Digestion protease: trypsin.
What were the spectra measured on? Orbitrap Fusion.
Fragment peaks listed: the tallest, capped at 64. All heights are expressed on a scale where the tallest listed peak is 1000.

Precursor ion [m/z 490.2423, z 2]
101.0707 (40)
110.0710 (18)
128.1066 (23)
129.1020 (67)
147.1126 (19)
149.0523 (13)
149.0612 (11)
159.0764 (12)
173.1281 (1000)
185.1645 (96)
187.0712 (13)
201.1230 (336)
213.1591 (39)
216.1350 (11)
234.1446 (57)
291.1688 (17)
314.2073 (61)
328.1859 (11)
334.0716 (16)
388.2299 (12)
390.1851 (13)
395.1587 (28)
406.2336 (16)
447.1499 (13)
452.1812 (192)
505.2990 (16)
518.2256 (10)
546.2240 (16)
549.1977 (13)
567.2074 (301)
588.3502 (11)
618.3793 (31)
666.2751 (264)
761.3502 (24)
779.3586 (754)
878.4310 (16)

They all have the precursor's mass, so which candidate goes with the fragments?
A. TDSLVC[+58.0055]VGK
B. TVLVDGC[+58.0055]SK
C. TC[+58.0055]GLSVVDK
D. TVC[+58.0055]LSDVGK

The answer is B.

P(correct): 0.99
Assigned peaks: {"129.10": "y(1)-H2O", "147.11": "y(1)", "173.13": "a(2)", "185.16": "int VL-CO", "201.12": "b(2)", "213.16": "int VL", "216.14": "y(2)-H2O", "234.14": "y(2)", "314.21": "b(3)", "328.19": "int LVD", "334.07": "int DGC[+58.0055]", "390.19": "y(7)++", "395.16": "y(3)", "452.18": "y(4)", "549.20": "y(5)-H2O", "567.21": "y(5)", "666.28": "y(6)", "761.35": "y(7)-H2O", "779.36": "y(7)", "878.43": "y(8)"}